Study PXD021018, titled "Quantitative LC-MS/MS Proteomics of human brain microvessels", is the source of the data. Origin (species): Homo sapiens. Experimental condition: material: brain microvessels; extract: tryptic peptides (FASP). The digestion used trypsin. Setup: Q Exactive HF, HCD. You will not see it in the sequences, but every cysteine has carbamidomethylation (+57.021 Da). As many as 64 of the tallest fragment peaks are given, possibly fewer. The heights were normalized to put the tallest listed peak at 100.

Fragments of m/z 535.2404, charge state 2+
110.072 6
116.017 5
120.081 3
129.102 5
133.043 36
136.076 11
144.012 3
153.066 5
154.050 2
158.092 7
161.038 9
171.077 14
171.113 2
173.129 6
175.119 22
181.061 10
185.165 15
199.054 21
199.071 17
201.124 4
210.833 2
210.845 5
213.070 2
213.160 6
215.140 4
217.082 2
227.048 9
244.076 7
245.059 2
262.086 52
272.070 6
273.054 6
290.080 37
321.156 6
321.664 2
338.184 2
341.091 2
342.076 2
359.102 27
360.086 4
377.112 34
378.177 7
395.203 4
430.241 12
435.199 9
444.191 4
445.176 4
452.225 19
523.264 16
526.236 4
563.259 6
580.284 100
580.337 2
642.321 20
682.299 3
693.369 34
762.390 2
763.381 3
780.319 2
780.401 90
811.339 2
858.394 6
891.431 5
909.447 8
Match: CESLGAGGYR
Estimated confidence: 99%
Mods: only the fixed ones; Calculated mass: 1068.4658 Da; From protein: Basement membrane-specific heparan sulfate proteoglycan core protein (HSPG2, P98160); Organism: Homo sapiens; Measured neutral mass: 1068.466 Da; Peptide ends: one end was not made by the enzyme; Stretches of unproven order: none
Peak labels:
mz,ion
175.119,y1 +R
338.184,y2 +Y
395.203,y3 +G
452.225,y4 +G
523.264,y5 +A
580.284,y6 +G
693.369,y7 +L
780.401,y8 +S
909.447,y9 +E
290.080,b2 +CE
377.112,b3 +S
158.092,y1-17
321.156,y2-17
378.177,y3-17
435.199,y4-17
563.259,y6-17
762.390,y8-18
763.381,y8-17
891.431,y9-18
272.070,b2-18
359.102,b3-18
133.043,a1
262.086,a2
526.236,p-18^2
171.113,internal LG
173.129,internal SL-28
199.071,internal ES-18
201.124,internal SL
217.082,internal ES
136.076,Imm-Y